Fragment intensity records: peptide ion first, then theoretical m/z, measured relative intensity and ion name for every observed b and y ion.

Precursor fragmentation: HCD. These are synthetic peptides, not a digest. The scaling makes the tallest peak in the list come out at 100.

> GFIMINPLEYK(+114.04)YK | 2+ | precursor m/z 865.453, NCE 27
1054.557; 100 [y7] / 1168.600; 84 [y8] / 318.181; 74 [b3] / 1281.684; 35 [y9] / 449.222; 30 [b4]
1412.724; 16 [y10] / 562.306; 13 [b5] / 205.097; 12 [b2] / 715.377; 12 [y4] / 584.803; 10 [y8 2+]
844.420; 9 [y5] / 552.314; 8 [y3] / 527.782; 7 [y7 2+] / 147.113; 6 [y1] / 310.176; 6 [y2]
676.349; 6 [b6] / 1525.808; 6 [y11]

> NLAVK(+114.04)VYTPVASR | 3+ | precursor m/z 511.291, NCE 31
529.309; 100 [y5] / 793.420; 34 [y7] / 265.158; 33 [y5 2+] / 228.134; 32 [b2] / 630.357; 26 [y6]
892.489; 24 [y8] / 299.171; 19 [b3] / 333.188; 16 [y3] / 567.817; 15 [y9 2+] / 432.257; 12 [y4]
617.351; 6 [y10 2+] / 175.119; 5 [y1] / 398.240; 5 [b4] / 315.682; 4 [y6 2+] / 652.870; 4 [y11 2+]
262.151; 3 [y2] / 739.446; 3 [b6] / 902.509; 3 [b7] / 1134.627; 2 [y9] / 640.378; 1 [b5]
709.412; 1 [y12 2+]

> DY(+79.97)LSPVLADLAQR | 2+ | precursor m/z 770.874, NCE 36
359.064; 100 [b2] / 982.568; 97 [y9] / 1069.600; 36 [y10] / 487.299; 34 [y4] / 786.447; 33 [y7]
472.148; 28 [b3] / 673.363; 26 [y6] / 602.326; 13 [y5] / 885.515; 10 [y8] / 1182.684; 10 [y11]
175.119; 9 [y1] / 559.180; 7 [b4] / 374.215; 6 [y3] / 303.178; 4 [y2] / 491.788; 2 [y9 2+]
656.233; 2 [b5]

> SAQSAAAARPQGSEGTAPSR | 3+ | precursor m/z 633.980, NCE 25
728.369; 100 [y15 2+] / 807.403; 87 [y17 2+] / 692.850; 46 [y14 2+] / 763.887; 46 [y16 2+] / 657.331; 33 [y13 2+]
621.813; 15 [y12 2+] / 871.432; 14 [y18 2+] / 287.135; 10 [b3] / 445.204; 10 [b5] / 159.076; 9 [b2]
374.167; 7 [b4] / 516.241; 7 [b6] / 543.762; 7 [y11 2+] / 814.417; 5 [b9] / 588.310; 4 [y6]
863.411; 4 [b19 2+] / 1086.517; 4 [y11] / 587.278; 3 [b7] / 359.204; 2 [y3] / 430.241; 2 [y4]
861.406; 2 [y9] / 407.712; 1 [b9 2+]

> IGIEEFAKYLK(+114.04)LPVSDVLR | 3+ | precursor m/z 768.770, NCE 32
785.452; 100 [y7] / 898.536; 19 [y8] / 393.229; 17 [y7 2+] / 589.330; 17 [y5] / 171.113; 8 [b2]
387.271; 8 [y3] / 688.399; 8 [y6] / 1011.057; 7 [y16 2+] / 1140.674; 7 [y9] / 175.119; 5 [y1]
284.197; 5 [b3] / 946.536; 5 [y15 2+] / 1096.110; 5 [y18 2+] / 1164.630; 5 [b10] / 1416.821; 5 [y11]
413.239; 4 [b4] / 772.962; 4 [y12 2+] / 882.014; 4 [y14 2+] / 1051.546; 4 [b9] / 1253.758; 4 [y10]
502.298; 3 [y4] / 703.888; 3 [b11 2+] / 808.480; 3 [y13 2+] / 1406.768; 3 [b11] / 449.771; 2 [y8 2+]
542.282; 2 [b5] / 888.483; 2 [b8] / 1519.852; 2 [b12] / 570.840; 1 [y9 2+] / 1067.599; 1 [y17 2+]

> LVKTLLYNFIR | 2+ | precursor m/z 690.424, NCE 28
584.348; 100 [y9 2+] / 1039.594; 56 [y8] / 825.462; 35 [y6] / 712.378; 32 [y5] / 938.546; 30 [y7]
1167.688; 19 [y9] / 442.302; 15 [b4] / 633.882; 11 [y10 2+] / 549.314; 10 [y4] / 213.160; 9 [b2]
555.386; 9 [b5] / 341.255; 8 [b3] / 668.471; 8 [b6] / 175.119; 6 [y1] / 435.271; 3 [y3]
288.203; 2 [y2] / 831.534; 2 [b7]

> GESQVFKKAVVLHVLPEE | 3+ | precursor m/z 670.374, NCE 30
374.156; 100 [y3] / 818.483; 84 [b15 2+] / 761.941; 64 [b14 2+] / 712.406; 49 [b13 2+] / 148.060; 32 [y1]
931.530; 23 [b17 2+] / 804.480; 17 [y14 2+] / 187.071; 11 [b2] / 487.240; 8 [y4] / 277.103; 7 [y2]
501.230; 7 [b5] / 648.299; 5 [b6] / 912.025; 5 [y16 2+] / 402.162; 4 [b4] / 488.267; 4 [b9 2+]
643.877; 4 [b12 2+] / 867.009; 3 [b16 2+] / 1286.747; 3 [b12] / 274.103; 2 [b3] / 904.489; 2 [b8]
935.520; 2 [y8] / 1034.588; 2 [y9] / 1074.594; 2 [b10] / 1105.625; 2 [y10] / 1173.663; 2 [b11]
537.801; 1 [b10 2+] / 836.451; 1 [y7]

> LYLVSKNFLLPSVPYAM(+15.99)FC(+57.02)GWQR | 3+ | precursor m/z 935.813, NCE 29
1331.566; 100 [y10] / 666.287; 96 [y10 2+] / 1191.714; 38 [b10] / 1078.630; 27 [b9] / 277.155; 23 [b2]
807.863; 21 [y13 2+] / 1071.450; 19 [y8] / 853.377; 17 [y6] / 390.239; 16 [b3] / 1000.413; 13 [y7]
706.309; 12 [y5] / 965.545; 12 [b8] / 1474.867; 11 [b13] / 546.278; 10 [y4] / 1614.719; 9 [y13]
1234.513; 8 [y9] / 539.818; 7 [b9 2+] / 818.477; 6 [b7] / 864.405; 6 [y14 2+] / 175.119; 5 [y1]
303.178; 5 [y2] / 596.360; 5 [b10 2+] / 715.821; 5 [y11 2+] / 576.339; 4 [b5] / 489.307; 3 [b4]
903.514; 3 [b16 2+] / 1265.143; 3 [y21 2+] / 1346.674; 3 [y22 2+] / 1517.666; 3 [y12]

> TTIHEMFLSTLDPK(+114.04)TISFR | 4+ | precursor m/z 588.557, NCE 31
481.775; 100 [y7 2+] / 860.397; 31 [b7] / 962.542; 26 [y7] / 623.351; 25 [y5] / 409.219; 19 [y3]
713.329; 18 [b6] / 539.288; 15 [y8 2+] / 689.870; 14 [y11 2+] / 522.303; 12 [y4] / 1077.569; 11 [y8]
582.288; 10 [b5] / 973.481; 8 [b8] / 595.830; 7 [y9 2+] / 646.354; 4 [y10 2+] / 175.119; 3 [y1]
203.103; 3 [b2] / 322.187; 3 [y2] / 430.702; 3 [b7 2+] / 746.412; 3 [y12 2+] / 865.489; 3 [y6]
487.244; 2 [b8 2+] / 1060.513; 2 [b9] / 1190.653; 2 [y9] / 357.168; 1 [b6 2+] / 433.248; 1 [y6 2+]

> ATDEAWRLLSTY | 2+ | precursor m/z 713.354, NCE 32
1056.547; 100 [b9] / 938.509; 90 [y7] / 182.081; 88 [y1] / 283.129; 85 [y2] / 1009.547; 67 [y8]
943.463; 51 [b8] / 1143.579; 51 [b10] / 830.379; 49 [b7] / 752.430; 45 [y6] / 1253.616; 39 [y10]
173.092; 35 [b2] / 1138.589; 24 [y9] / 415.693; 23 [b7 2+] / 417.162; 17 [b4] / 288.119; 16 [b3]
370.161; 16 [y3] / 1244.627; 12 [b11] / 488.199; 8 [b5] / 472.235; 6 [b8 2+]

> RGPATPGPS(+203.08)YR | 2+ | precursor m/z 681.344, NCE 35
175.119; 100 [y1] / 1205.580; 99 [y10] / 879.421; 71 [y6] / 483.267; 49 [b5] / 1148.558; 43 [y9]
637.342; 29 [b7] / 214.130; 22 [b2] / 338.182; 18 [y2] / 1187.569; 15 [b10] / 382.220; 14 [b4]
980.468; 11 [y7] / 782.368; 7 [y5] / 1051.505; 5 [y8] / 725.346; 4 [y4]

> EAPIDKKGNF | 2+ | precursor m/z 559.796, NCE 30
459.756; 100 [y8 2+] / 708.367; 8 [y6] / 495.274; 7 [y9 2+] / 918.504; 7 [y8] / 477.256; 5 [b9 2+]
201.087; 4 [b2] / 593.341; 4 [y5] / 821.452; 4 [y7] / 280.129; 2 [y2] / 465.246; 2 [y4]
411.224; 1 [b4]